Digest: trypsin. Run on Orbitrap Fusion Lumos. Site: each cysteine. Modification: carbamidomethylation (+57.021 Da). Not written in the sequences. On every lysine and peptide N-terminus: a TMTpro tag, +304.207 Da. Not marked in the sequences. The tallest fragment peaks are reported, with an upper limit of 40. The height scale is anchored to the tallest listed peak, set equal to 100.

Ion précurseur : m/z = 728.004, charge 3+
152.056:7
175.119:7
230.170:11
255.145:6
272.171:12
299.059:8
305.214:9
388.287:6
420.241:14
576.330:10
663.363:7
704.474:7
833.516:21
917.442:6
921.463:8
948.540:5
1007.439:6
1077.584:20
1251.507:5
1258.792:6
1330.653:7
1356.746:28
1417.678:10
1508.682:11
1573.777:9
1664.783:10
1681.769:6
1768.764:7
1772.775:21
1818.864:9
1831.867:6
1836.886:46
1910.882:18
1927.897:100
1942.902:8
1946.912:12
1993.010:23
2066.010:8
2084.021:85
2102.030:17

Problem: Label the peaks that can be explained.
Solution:
| m/z | ion |
|---|---|
| 175.119 | y1 |
| 272.171 | y2 |
| 704.474 | y3 |
| 833.516 | y4 |
| 948.540 | y5 |
| 1077.584 | y6 |
| 420.241 | b1 |
| 576.330 | b3 |
| 663.363 | b4 |
| 255.145 | y2-NH3 |
| 1508.682 | y10-H3PO4 |
| 1664.783 | y12-H3PO4 |
| 1007.439 | b7-H3PO4 |
| 1251.507 | b9-H3PO4 |
| 305.214 | whole tag |

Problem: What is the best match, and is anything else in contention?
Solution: DGVSCS(ph)DEDEKPR
How sure: 0.95

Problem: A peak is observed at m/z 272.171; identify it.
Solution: m/z 272.171 represents y2, namely the last 2 residues (PR), charge 1+.

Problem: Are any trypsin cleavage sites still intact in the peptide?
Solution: No missed cleavages.

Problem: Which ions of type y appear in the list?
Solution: y1, y2, y3, y4, y5 and y6.